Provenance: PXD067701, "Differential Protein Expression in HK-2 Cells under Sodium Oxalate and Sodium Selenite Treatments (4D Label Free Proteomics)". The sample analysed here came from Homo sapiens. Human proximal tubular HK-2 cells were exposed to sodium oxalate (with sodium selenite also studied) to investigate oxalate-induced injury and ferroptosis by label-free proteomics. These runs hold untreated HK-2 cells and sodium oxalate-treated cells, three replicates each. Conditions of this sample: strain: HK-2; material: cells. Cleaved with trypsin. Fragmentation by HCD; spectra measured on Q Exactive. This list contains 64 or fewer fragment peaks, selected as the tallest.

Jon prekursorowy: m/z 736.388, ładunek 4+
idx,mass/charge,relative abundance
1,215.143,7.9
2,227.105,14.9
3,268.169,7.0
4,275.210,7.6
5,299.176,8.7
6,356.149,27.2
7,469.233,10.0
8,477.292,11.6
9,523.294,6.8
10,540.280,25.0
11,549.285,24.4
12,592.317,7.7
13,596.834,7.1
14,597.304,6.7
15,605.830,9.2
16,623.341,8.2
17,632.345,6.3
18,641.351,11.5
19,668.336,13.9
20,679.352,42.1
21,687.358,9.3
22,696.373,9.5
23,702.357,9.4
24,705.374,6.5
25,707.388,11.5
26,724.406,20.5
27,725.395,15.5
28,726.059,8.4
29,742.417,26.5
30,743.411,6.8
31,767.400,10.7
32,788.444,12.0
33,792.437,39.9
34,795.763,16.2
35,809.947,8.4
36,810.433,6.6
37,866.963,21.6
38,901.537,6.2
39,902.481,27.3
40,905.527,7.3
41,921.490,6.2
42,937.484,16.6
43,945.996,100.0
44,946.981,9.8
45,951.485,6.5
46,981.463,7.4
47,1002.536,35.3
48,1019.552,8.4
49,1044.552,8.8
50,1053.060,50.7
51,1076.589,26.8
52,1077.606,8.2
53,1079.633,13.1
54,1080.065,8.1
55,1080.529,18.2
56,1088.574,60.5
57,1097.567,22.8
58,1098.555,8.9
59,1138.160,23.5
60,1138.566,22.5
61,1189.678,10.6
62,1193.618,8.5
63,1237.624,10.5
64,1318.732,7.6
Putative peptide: no confident match
Observed mass: 2941.523 Da